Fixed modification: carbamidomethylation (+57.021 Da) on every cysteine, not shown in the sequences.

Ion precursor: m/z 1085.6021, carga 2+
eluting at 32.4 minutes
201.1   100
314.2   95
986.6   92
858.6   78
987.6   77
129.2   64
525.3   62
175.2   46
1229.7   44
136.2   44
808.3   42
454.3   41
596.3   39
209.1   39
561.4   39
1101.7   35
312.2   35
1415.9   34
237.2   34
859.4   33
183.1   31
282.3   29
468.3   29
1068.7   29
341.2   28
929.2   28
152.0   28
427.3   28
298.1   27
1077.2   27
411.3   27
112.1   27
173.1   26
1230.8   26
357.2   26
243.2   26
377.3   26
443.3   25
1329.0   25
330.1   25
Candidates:
1) EAILEAQSVKDKPSLIICR, secure, 99%
Calculated mass: 2169.1827 Da | Precursor error: +3.2 ppm | Matched intensity: 50% | Source protein: Transketolase 2 (tktB, P33570)
Annotated peaks: {"173.1": "a2", "175.2": "y1", "183.1": "b2-H2O", "201.1": "b2", "314.2": "b3", "427.3": "b4", "561.4": "y4", "808.3": "y14²⁺", "858.6": "y7", "859.4": "y7 M+1", "929.2": "y16²⁺", "986.6": "y8", "1101.7": "y9", "1229.7": "y10", "1230.8": "y10 M+1", "1329.0": "y11", "1415.9": "y12"}

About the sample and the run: Origin (species): Escherichia coli. Sample conditions: material: cell pellet; medium: Mueller-Hinton II broth; time: overnight culture. For digestion, trypsin was used. Peptides were fragmented with HCD and the spectra were recorded on Orbitrap Fusion Lumos. Low-resolution MS/MS; allow 0.5 m/z on fragment masses.